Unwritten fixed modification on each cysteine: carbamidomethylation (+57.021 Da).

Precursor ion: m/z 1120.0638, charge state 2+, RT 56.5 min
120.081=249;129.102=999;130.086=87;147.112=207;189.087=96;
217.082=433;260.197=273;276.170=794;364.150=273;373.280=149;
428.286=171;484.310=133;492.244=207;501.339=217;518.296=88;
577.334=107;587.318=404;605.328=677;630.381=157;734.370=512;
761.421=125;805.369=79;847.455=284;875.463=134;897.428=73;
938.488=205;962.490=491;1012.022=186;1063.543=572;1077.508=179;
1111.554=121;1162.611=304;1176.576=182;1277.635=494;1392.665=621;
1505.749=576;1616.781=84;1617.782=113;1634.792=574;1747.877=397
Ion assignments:
147.112 → y1
260.197 → y2
373.280 → y3
501.339 → y4
630.381 → y5
761.421 → y6
875.463 → y7
1063.543 → y9
1162.611 → y10
1392.665 → y12
1505.749 → y13
1634.792 → y14
1747.877 → y15
938.488 → y16(2+)
1012.022 → y17(2+)
217.082 → b2
364.150 → b3
492.244 → b4
605.328 → b5
734.370 → b6
847.455 → b7
962.490 → b8
1077.508 → b9
1176.576 → b10
1277.635 → b11
805.369 → b14(2+)
129.102 → y1-H2O
130.086 → y1-NH3
484.310 → y4-NH3
1616.781 → y14-H2O
587.318 → b5-H2O
189.087 → a2
577.334 → a5
1111.554 → precursor-NH3(2+)
276.170 → int. FK
518.296 → int. EFKL
120.081 → imm(F)
1617.782 → y14-H2O M+1
Best match: SEFKLELDDVTSNMEQIIK
Match confidence: almost certain
Modifications: none
Elemental formula: C97H159N23O35S
Calculated monoisotopic mass: 2238.1090 Da
Observed mass: 2238.113 Da
Order not fixed by the main ion series: S1-E2

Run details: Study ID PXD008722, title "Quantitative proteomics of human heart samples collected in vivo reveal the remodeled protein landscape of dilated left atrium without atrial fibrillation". The sample derives from Homo sapiens. Conditions of this sample: material: right atrium biopsy; clinical group: mitral valve regurgitation; fraction: 9. Cleaved with trypsin. Recorded with HCD fragmentation (instrument: Q Exactive).